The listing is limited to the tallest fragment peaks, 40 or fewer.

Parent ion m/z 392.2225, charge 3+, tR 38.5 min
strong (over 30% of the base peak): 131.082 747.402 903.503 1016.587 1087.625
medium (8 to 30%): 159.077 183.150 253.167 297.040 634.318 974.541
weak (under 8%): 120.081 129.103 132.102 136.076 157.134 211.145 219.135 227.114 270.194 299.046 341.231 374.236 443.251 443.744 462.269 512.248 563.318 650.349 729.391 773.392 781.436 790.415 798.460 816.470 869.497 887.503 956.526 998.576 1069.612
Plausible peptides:
  SALRPSTSRSL 0.99
Mods: none
Formula: C48H87N17O17
Calculated monoisotopic mass: 1173.6466 Da
Explained intensity: 72%
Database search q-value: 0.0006
Measured neutral mass: 1173.646 Da
Order not fixed by the main ion series: S8-R9
Peak identities:
  131.082 a2
  132.102 y1
  159.077 b2
  219.135 y2
  270.194 internal LR
  341.231 internal ALR
  443.251 y8-H2O 2+
  443.744 y8-NH3 2+
  462.269 y4
  563.318 y5
  650.349 y6
  729.391 y7-H2O
  747.402 y7
  903.503 y8
  956.526 b9
  998.576 y9-H2O
  1016.587 y9
  1069.612 y10-H2O
  1087.625 y10

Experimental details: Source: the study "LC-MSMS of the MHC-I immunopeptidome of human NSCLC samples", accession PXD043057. This sample is of Homo sapiens origin. Measurement was carried out with no protease digestion. These spectra were measured on orbitrap.